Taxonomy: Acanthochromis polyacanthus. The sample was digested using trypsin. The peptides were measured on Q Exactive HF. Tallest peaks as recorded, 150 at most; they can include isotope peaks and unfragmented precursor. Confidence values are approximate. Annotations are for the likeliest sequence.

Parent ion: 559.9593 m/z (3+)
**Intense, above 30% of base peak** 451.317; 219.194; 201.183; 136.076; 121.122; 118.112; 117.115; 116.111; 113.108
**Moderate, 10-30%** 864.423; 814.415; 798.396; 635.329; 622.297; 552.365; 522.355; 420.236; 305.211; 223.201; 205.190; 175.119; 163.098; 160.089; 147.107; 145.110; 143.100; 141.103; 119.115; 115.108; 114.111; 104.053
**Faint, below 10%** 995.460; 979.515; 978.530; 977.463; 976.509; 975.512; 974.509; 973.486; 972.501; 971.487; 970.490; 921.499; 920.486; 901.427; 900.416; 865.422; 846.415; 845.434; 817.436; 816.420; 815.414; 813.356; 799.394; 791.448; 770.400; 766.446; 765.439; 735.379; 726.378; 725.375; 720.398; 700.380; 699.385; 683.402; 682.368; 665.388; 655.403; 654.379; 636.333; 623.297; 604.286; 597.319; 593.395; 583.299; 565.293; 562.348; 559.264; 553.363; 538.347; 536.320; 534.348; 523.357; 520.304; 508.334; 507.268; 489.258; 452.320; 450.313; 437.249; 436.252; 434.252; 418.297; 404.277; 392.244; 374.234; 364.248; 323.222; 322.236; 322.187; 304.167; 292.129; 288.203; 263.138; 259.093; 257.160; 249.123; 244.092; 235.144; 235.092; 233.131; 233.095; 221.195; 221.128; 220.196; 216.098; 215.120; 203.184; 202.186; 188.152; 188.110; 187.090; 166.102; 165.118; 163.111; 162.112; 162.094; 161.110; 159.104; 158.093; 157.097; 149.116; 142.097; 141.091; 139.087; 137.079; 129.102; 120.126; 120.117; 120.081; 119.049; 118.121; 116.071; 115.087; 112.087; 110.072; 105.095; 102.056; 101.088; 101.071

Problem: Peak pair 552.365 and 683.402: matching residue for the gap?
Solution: Between the peaks lies a gap of 131.037, matching methionine (M), for which the residue mass is 131.040.

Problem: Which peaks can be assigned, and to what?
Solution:
| m/z | ion |
|---|---|
| 102.056 | immonium E |
| 104.053 | immonium M |
| 113.108 | reporter ion |
| 114.111 | reporter ion |
| 115.108 | reporter ion |
| 116.111 | reporter ion |
| 117.115 | reporter ion |
| 118.112 | reporter ion |
| 118.121 | reporter ion |
| 119.115 | reporter ion |
| 120.117 | reporter ion |
| 121.122 | reporter ion |
| 305.211 | tag ion |
| 364.248 | a1 |
| 392.244 | b1 |
| 451.317 | y1 |
| 452.320 | y1 isotope |
| 489.258 | b2-H2O |
| 507.268 | b2 |
| 552.365 | y2 |
| 553.363 | y2 isotope |
| 604.286 | b3-H2O |
| 622.297 | b3 |
| 623.297 | b3 isotope |
| 665.388 | y3-H2O |
| 683.402 | y3 |
| 735.379 | b4 |
| 846.415 | b5-H2O |
| 864.423 | b5 |
| 865.422 | b5 isotope |
| 995.460 | b6 |

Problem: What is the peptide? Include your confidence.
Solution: [iTRAQ8plex]-SDDIEMMTK[iTRAQ8plex]
Confidence: secure

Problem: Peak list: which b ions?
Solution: b1, b2, b3, b4, b5 and b6.

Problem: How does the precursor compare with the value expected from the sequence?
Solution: Using the theoretical m/z of 559.9598, one obtains an error of -0.8 ppm.